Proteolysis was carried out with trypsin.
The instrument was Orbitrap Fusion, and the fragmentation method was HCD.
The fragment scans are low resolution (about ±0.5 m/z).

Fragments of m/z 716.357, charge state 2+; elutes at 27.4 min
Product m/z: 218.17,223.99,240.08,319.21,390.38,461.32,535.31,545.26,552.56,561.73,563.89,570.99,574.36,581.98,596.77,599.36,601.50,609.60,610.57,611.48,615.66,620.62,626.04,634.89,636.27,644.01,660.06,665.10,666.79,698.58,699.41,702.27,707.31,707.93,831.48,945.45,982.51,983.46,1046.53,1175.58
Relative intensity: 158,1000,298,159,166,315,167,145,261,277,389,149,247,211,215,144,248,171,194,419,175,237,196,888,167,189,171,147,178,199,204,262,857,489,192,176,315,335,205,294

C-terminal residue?
K (lysine).

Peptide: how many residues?
Residues: 13.

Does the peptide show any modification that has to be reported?
Modifications to report: none.

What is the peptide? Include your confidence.
1. QQETNEQIAATAK [almost certain, 99%]

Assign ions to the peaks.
{"precursor-H2O++": 707.31, "y5+": 461.32, "b2-NH3+": 240.08, "y11+": 1175.58, "y7+ or a6+": 702.27, "y6+": 574.36, "y10+": 1046.53, "y8+": 831.48, "y9+": 945.45, "y4+": 390.38, "y3+": 319.21, "y2+": 218.17}

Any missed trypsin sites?
Count: 0.

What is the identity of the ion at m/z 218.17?
m/z 218.17 is due to y2+, that is, the last 2 residues (AK), charge 1+.